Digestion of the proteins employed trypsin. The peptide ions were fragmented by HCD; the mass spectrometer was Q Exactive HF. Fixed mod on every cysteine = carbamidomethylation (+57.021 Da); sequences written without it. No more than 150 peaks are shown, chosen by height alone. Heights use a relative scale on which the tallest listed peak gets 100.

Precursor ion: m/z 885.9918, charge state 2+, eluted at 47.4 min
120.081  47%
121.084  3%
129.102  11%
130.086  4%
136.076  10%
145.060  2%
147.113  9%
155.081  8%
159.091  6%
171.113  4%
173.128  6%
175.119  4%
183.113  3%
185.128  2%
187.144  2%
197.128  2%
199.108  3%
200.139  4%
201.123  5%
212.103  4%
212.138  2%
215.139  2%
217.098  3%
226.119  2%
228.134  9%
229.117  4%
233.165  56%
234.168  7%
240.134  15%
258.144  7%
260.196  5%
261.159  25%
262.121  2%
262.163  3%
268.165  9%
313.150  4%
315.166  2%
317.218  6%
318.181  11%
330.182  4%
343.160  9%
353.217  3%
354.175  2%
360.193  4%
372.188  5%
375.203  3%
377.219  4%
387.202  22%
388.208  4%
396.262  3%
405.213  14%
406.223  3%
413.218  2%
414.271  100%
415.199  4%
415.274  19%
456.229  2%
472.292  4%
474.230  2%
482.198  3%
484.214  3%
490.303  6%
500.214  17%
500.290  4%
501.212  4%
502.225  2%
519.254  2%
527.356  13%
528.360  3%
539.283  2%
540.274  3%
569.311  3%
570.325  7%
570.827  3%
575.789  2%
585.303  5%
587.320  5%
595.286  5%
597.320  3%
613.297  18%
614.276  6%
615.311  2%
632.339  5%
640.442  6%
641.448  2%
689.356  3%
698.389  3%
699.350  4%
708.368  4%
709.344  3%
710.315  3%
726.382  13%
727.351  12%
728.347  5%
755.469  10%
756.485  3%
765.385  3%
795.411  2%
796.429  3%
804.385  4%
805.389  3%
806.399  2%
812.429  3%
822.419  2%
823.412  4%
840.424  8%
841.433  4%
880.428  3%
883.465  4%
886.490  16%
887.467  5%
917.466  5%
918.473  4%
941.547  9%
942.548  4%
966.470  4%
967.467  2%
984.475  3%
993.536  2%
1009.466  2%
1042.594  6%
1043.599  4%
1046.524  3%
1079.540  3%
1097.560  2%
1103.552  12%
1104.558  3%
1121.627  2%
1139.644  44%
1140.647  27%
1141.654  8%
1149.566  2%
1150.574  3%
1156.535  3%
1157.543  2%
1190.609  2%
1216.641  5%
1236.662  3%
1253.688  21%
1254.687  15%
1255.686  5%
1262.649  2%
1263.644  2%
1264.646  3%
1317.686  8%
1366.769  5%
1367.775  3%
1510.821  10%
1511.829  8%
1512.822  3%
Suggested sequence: no reliable match
Precursor neutral mass: 1769.969 Da